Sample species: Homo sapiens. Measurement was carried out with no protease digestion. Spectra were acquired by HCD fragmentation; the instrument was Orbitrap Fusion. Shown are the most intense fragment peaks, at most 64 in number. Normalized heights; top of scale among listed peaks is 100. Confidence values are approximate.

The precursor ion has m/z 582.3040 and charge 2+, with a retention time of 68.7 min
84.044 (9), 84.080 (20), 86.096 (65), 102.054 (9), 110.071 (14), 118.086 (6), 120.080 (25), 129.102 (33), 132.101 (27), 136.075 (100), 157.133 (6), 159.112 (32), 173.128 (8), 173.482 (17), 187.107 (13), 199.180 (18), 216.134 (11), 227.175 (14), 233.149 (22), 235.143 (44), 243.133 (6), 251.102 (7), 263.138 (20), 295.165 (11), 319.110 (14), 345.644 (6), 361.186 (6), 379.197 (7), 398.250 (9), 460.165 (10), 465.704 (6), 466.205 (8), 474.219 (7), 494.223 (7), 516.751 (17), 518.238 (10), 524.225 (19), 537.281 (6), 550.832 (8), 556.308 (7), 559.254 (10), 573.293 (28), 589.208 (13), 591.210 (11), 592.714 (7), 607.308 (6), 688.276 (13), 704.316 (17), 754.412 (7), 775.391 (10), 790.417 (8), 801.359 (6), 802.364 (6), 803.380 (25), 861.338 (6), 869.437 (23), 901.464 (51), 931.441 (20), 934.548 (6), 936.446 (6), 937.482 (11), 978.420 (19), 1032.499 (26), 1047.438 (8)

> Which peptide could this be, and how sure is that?
YVSKYIDYI
Certainty: secure, 99%

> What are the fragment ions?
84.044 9 unassigned
84.080 20 K-NH3 immonium
86.096 65 L/I immonium
102.054 9 unassigned
110.071 14 unassigned
118.086 6 unassigned
120.080 25 unassigned
129.102 33 unassigned
132.101 27 y1
136.075 100 Y immonium
157.133 6 unassigned
159.112 32 int. VS-CO
173.128 8 unassigned
173.482 17 unassigned
187.107 13 int. VS
199.180 18 unassigned
216.134 11 int. SK
227.175 14 unassigned
233.149 22 unassigned
235.143 44 a2
243.133 6 unassigned
251.102 7 unassigned
263.138 20 b2
295.165 11 y2
319.110 14 unassigned
345.644 6 unassigned
361.186 6 int. SKY-H2O
379.197 7 int. SKY
398.250 9 unassigned
460.165 10 unassigned
465.704 6 unassigned
466.205 8 unassigned
474.219 7 unassigned
494.223 7 unassigned
516.751 17 b8++
518.238 10 unassigned
524.225 19 unassigned
537.281 6 unassigned
550.832 8 unassigned
556.308 7 unassigned
559.254 10 unassigned
573.293 28 precursor-H2O++
589.208 13 unassigned
591.210 11 unassigned
592.714 7 unassigned
607.308 6 unassigned
688.276 13 unassigned
704.316 17 unassigned
754.412 7 b6
775.391 10 unassigned
790.417 8 unassigned
801.359 6 unassigned
802.364 6 unassigned
803.380 25 unassigned
861.338 6 unassigned
869.437 23 b7
901.464 51 y7
931.441 20 unassigned
934.548 6 unassigned
936.446 6 unassigned
937.482 11 unassigned
978.420 19 unassigned
1032.499 26 b8
1047.438 8 unassigned
Looks chimeric with: RTMEWVQTI (2+), giving y2 233.149, b4 518.238, b5 704.316, y6 775.391, b6 803.380, b7 931.441